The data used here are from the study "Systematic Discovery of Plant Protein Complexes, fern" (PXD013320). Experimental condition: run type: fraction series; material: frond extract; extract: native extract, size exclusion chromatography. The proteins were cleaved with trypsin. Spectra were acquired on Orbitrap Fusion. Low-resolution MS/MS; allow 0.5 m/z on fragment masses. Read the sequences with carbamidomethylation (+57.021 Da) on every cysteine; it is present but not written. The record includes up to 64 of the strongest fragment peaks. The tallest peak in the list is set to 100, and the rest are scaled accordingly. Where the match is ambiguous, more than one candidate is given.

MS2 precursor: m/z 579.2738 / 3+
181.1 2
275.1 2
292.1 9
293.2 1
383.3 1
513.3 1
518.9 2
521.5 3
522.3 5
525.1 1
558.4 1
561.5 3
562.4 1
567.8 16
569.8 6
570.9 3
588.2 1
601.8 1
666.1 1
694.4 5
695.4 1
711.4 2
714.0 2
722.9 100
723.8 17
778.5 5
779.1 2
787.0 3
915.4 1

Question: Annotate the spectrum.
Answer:
722.9 y15²⁺
292.1 b2
714.0 y15-H2O²⁺

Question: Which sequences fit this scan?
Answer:
* YQGGGASADSMQSLHVK (confidence 99%)

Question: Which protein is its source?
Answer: Fructose-bisphosphate aldolase (KP509_28G014000, A0A8T2R9S8), residues 337 to 353.

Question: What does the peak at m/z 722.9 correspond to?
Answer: The m/z 722.9 peak is y15²⁺, meaning the last 15 residues (GGGASADSMQSLHVK), charge 2+.